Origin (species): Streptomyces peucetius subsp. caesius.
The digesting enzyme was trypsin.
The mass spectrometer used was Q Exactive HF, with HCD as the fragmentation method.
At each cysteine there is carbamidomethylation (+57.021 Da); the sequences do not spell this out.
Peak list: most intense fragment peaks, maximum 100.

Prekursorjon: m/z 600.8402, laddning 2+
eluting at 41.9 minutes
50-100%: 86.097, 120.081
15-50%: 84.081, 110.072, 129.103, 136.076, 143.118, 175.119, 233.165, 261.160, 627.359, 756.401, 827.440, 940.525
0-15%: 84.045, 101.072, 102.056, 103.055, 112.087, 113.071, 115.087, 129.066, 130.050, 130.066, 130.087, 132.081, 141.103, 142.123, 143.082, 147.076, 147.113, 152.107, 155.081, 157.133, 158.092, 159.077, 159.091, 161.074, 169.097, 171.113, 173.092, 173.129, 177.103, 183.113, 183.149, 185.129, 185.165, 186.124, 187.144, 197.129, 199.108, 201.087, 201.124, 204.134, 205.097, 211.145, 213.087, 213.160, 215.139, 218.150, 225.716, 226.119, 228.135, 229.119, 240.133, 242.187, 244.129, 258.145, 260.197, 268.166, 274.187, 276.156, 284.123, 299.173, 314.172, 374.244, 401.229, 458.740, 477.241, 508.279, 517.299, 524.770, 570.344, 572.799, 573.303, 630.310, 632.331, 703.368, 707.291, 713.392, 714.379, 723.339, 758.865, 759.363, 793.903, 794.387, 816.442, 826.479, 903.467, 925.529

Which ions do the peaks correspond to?
y_1 = 175.12 | y_2 = 274.19 | y_6 = 627.36 | y_7 = 756.40 | y_8 = 827.44 | y_9 = 940.53 | b_2 = 261.16 | b_3 = 374.24 | y_1-NH3 = 158.09 | a_2 = 233.17 | internal GP = 155.08 | internal IA-CO = 157.13 | internal AE-CO = 173.09 | internal IA = 185.13 | internal AE = 201.09 | internal PQ = 226.12 | internal EGP = 284.12 | internal QAV = 299.17 | internal IAE = 314.17 | immonium E-H2O = 84.05 | immonium L/I = 86.10 | immonium Q = 101.07 | immonium E = 102.06 | immonium R-NH3 = 112.09 | immonium F = 120.08

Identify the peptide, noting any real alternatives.
LFIAEGPQAVR 90%; else LFLAEGPQAVR 10%
I/L variants: identical fragment masses.
Probably co-isolated: GLESLADGAEIK [z=2] - y_1 = 147.11 | b_2 = 171.11 | y_2 = 260.20 | y_5 = 517.30 | y_6 = 632.33 | y_7 = 703.37 | y_8 = 816.44